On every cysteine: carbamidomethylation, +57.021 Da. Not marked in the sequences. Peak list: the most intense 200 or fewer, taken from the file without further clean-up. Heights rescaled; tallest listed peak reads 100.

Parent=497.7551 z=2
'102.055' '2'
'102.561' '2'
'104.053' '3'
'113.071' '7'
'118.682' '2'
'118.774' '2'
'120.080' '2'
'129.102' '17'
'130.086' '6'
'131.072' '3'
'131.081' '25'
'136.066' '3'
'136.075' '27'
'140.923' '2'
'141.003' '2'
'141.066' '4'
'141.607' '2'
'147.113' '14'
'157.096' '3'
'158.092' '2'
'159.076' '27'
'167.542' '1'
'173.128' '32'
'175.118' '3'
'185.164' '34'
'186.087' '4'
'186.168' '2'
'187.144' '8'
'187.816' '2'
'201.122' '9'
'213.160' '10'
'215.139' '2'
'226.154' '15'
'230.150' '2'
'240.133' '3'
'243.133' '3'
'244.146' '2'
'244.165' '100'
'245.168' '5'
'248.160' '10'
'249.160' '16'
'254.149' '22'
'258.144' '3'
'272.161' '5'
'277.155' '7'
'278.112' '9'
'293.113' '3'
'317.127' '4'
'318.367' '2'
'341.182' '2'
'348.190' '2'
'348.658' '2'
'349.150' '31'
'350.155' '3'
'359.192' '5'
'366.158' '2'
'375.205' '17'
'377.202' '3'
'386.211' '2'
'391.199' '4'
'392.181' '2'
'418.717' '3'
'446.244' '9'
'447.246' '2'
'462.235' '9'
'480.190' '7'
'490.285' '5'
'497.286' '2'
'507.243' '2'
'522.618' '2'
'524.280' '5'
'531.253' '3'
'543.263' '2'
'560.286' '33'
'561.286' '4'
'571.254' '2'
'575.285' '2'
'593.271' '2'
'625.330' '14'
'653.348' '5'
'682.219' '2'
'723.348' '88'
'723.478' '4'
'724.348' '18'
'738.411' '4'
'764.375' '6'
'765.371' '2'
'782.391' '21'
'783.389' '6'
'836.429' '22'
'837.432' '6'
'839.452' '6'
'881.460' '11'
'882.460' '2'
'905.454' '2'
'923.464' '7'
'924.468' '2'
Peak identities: 147.113 -> y1 +K, 244.165 -> y2 +P, 375.205 -> y3 +M, 446.244 -> y4 +A, 560.286 -> y5 +N, 723.348 -> y6 +Y, 836.429 -> y7 +I, 418.717 -> y7++, 923.464 -> y8 +S, 462.235 -> y8++, 159.076 -> b2 +AS, 272.161 -> b3 +I, 129.102 -> y1-H2O, 130.086 -> y1-NH3, 226.154 -> y2-H2O, 543.263 -> y5-NH3, 905.454 -> y8-H2O, 141.066 -> b2-H2O, 254.149 -> b3-H2O, 531.253 -> b5-H2O, 131.081 -> a2, 158.092 -> internal NA-CO, 173.128 -> internal SI-CO, 186.087 -> internal NA, 201.122 -> internal SI, 249.160 -> internal IY-CO, 277.155 -> internal IY, 278.112 -> internal YN, 317.127 -> internal NAM, 349.150 -> internal YNA, 391.199 -> internal IYN, 480.190 -> internal YNAM, 104.053 -> Imm-M, 136.075 -> Imm-Y, 245.168 -> y2 isotope, 350.155 -> internal YNA isotope, 447.246 -> y4 isotope, 561.286 -> y5 isotope, 724.348 -> y6 isotope, 837.432 -> y7 isotope, 924.468 -> y8 isotope
First choice: ASIYNAMPK (almost certain)
PTMs: none | Molecular formula: C44H71N11O13S | Theoretical neutral mass: 993.4954 Da | Mass error: +0.3 ppm | Backbone bonds with an ion: 8 of 8 | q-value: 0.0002 | Order taken from the database: none
Probably co-isolated: IVEYLETK/2 at m/z 497.78, with 213.160 -> b2, 248.160 -> y2, 377.202 -> y3, 490.285 -> y4, 653.348 -> y5, 782.391 -> y6, 881.460 -> y7

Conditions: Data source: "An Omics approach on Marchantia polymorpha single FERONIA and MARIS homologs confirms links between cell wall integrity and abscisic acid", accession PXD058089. The origin of the sample is Marchantia polymorpha. Protein digestion was performed with trypsin. Instrument: Q Exactive Plus; fragmentation: HCD.